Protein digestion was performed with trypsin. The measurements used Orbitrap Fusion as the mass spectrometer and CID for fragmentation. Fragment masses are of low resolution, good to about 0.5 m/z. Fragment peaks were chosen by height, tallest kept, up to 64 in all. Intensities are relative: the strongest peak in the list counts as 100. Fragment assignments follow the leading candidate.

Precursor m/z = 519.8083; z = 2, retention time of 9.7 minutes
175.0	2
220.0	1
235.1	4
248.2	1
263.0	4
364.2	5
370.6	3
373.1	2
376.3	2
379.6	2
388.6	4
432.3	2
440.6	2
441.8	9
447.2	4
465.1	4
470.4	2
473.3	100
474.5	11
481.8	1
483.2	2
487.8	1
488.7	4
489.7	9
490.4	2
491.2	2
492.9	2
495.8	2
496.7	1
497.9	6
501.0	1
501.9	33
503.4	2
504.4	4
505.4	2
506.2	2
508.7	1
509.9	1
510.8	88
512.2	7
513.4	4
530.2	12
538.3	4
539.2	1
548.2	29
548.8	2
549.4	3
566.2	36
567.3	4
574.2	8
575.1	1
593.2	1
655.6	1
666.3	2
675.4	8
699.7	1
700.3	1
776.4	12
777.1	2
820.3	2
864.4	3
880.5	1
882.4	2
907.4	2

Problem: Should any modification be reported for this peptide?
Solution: Yes, report a TMT 6/10/11-plex tag on K7.

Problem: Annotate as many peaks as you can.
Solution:
mz,ion
235.1,a2
263.0,b2
364.2,b3
447.2,b4-H2O
465.1,b4
470.4,y6++
473.3,y2
474.5,y2 M+1
510.8,p-H2O++
538.3,a5
548.2,b5-H2O
566.2,b5
567.3,b5 M+1
574.2,y3
575.1,y3 M+1
675.4,y4
776.4,y5

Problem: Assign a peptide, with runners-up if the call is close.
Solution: VYTTTPK[TMT6plex]
Confidence in the match: 0.99
Close rivals: -

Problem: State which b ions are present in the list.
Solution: b2, b3, b4 and b5.

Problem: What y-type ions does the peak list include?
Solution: y2, y3, y4, y5 and y6.

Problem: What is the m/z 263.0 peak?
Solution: m/z 263.0 represents b2, namely the first 2 residues (VY), charge 1+.

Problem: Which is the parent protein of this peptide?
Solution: Small ribosomal subunit protein uS12 (rpsL, P0A7S5), residues 37 to 43.